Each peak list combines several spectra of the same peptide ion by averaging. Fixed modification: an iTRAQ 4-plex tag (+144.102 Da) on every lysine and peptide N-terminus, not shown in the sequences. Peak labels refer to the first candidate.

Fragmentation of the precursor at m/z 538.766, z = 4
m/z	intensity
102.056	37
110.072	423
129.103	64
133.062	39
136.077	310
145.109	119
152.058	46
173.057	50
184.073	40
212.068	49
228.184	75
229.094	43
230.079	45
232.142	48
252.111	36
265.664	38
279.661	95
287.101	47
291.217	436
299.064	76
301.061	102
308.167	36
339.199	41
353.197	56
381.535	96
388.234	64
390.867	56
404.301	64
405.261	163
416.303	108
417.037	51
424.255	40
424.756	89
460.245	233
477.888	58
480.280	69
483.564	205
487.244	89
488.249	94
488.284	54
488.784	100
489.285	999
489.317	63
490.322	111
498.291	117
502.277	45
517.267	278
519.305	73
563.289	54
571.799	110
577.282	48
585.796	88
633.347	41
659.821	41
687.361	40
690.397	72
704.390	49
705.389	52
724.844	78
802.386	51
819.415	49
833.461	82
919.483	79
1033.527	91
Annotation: {"imm. E": 102.056, "imm. H": 110.072, "imm. Y": 136.077, "cleaved tag": 145.109, "int NN": 229.094, "int DN": 230.079, "int NH": 252.111, "b_3^2": 279.661, "y_1": 291.217, "b_4^2": 353.197, "y_2-NH3": 388.234, "b_8^3": 390.867, "y_2": 405.261, "b_6^2": 460.245, "b_10^3": 483.564, "y_3-NH3": 502.277, "b_7^2": 517.267, "y_3": 519.305, "b_8-NH3^2": 577.282, "b_8^2": 585.796, "y_4": 633.347, "y_5": 704.390, "b_4": 705.389, "b_10^2": 724.844, "y_6-NH3": 802.386, "y_6": 819.415, "b_6": 919.483, "b_7": 1033.527}
Candidates, best first:
- RQEFVDNHYDANNNK (prob. 99%)
Modified residues: only the fixed ones | Bond coverage: 11 of 14

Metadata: Organism: Plasmodium falciparum. The peptide ions were fragmented by HCD.